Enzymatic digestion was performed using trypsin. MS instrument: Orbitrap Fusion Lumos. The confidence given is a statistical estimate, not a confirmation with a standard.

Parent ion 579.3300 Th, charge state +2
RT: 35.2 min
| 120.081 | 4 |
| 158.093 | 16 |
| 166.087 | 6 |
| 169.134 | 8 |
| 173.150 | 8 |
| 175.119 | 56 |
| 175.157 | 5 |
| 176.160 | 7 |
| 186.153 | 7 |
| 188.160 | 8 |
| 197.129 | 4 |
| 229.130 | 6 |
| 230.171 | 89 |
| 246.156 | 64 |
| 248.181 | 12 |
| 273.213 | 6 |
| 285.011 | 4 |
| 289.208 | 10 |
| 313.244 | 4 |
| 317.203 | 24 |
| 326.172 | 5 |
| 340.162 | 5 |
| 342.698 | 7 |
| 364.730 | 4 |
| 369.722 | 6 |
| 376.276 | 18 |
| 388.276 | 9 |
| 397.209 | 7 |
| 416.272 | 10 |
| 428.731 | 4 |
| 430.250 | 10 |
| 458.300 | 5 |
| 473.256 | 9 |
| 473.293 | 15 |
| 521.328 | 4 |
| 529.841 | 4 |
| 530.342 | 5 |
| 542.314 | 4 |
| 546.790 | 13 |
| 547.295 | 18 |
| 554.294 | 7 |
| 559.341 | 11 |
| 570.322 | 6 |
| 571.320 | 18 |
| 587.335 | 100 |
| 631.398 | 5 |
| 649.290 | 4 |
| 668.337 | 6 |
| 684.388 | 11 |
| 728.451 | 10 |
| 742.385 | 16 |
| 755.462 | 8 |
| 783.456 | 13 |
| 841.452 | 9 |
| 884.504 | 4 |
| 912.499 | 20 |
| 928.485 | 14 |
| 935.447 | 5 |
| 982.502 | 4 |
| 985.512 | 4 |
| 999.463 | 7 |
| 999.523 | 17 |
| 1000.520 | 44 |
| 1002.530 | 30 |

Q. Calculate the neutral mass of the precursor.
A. A neutral mass of 1156.645 Da follows from (m/z − 1.00728) × 2.

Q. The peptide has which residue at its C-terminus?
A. The residue is arginine (R).

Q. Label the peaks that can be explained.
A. 158.09 [y(1)-NH3], 169.13 [internal PV-CO], 175.12 [y(1)], 197.13 [internal PV], 229.13 [y(2)-NH3], 230.17 [whole tag], 246.16 [y(2)], 289.21 [a(1)], 317.20 [b(1)], 326.17 [internal PVE], 388.28 [a(2)], 397.21 [internal PVEA], 416.27 [b(2)], 473.29 [b(3)], 554.29 [y(5)-NH3], 559.34 [a(4)], 570.32 [precursor-H2O++], 571.32 [y(5)], 587.34 [b(4)], 668.34 [y(6)-NH3], 684.39 [b(5)], 742.39 [y(7)], 755.46 [a(6)], 783.46 [b(6)], 841.45 [y(8)], 884.50 [a(7)], 912.50 [b(7)]

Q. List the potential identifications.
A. [TMT6plex]-SVGNPVEAR
Match confidence: near certain, 99%